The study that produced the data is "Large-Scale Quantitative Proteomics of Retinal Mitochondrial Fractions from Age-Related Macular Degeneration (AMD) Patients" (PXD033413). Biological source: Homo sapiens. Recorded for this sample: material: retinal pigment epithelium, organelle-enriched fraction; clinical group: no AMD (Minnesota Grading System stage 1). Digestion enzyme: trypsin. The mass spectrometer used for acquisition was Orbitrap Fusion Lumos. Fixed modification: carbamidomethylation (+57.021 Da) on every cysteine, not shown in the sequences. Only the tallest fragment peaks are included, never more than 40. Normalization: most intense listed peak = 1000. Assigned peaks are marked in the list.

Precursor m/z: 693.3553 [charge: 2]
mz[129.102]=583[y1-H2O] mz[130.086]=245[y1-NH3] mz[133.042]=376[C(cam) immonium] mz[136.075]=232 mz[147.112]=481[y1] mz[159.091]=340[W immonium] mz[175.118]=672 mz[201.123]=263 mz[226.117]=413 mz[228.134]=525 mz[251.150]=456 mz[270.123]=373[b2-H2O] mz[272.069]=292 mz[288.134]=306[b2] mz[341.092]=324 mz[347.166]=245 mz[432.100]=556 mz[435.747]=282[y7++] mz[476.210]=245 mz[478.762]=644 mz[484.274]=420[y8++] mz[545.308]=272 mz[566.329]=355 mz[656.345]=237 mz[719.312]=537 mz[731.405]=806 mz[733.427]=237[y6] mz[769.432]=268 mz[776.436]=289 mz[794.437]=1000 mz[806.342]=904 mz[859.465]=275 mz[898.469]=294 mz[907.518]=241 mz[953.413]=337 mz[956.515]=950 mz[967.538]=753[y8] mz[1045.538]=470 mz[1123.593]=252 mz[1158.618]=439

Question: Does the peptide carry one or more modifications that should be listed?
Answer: No, nothing to report.

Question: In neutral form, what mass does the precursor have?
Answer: The expression (m/z − 1.00728) × 2 evaluates to 1384.696 Da.

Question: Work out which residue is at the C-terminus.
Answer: K, lysine.

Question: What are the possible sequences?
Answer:
* WTMPHCVLTLK - 99%
Likely co-fragmented peptide: LHTTLLDITDPQSVQQAAK [z=3] - 251.15 = b2, 545.31 = y5, 566.33 = b5, 731.41 = y7, 794.44 = b7, 859.47 = y8, 907.52 = b8, 956.52 = y9, 1123.59 = b10